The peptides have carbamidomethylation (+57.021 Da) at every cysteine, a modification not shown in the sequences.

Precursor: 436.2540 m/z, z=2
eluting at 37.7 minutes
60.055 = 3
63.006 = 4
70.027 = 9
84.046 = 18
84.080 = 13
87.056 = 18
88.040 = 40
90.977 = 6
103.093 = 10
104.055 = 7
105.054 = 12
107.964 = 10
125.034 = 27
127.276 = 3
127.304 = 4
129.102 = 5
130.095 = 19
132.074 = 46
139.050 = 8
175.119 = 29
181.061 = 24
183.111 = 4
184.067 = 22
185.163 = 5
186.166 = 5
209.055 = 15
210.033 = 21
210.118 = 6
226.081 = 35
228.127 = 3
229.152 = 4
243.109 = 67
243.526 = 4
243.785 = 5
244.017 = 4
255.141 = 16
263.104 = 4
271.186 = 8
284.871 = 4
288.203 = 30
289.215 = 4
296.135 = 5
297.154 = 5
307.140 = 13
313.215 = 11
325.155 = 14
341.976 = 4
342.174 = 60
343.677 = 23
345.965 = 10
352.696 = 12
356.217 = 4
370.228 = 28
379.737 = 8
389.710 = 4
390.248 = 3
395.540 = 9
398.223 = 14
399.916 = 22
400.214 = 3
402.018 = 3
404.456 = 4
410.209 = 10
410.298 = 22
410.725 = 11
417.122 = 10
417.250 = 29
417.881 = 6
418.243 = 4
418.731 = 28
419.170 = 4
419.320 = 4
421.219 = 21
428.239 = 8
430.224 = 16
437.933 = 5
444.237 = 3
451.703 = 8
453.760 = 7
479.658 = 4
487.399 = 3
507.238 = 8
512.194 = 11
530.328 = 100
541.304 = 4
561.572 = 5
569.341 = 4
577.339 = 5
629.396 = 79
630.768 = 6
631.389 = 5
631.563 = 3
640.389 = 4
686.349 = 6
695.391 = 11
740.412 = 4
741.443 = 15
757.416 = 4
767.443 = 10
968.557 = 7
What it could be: {"NQVLEIR": 0.99}
Elemental formula: C37H66N12O12
Theoretical neutral mass: 870.4923 Da
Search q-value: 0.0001
Residues whose order the peaks leave open: N1-Q2
Assignments:
| m/z | ion |
|---|---|
| 175.119 | y1 |
| 288.203 | y2 |
| 417.250 | y3 |
| 530.328 | y4 |
| 629.396 | y5 |
| 243.109 | b2 |
| 342.174 | b3 |
| 400.214 | y3-NH3 |
| 370.228 | y6-H2O++ |
| 226.081 | b2-NH3 |
| 87.056 | a1 |
| 356.217 | internal LEI |

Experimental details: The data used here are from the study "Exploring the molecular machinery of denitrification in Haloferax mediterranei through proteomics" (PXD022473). This sample is of Haloferax mediterranei ATCC 33500 origin. The sample: strain: R-4 (ATCC 33500); material: membrane fraction (detergent micelles); genotype: wild type; treatment: anaerobic with 50 mM nitrate (denitrifying); time: 6 days anaerobic incubation; medium: 20% salt water with 0.5% yeast extract; extract: Triton X-100 solubilised membrane proteins; method: reversed-phase peptide LC, positive ESI QTOF, Auto MS/MS. Digestion enzyme: trypsin. Fragmentation: CID.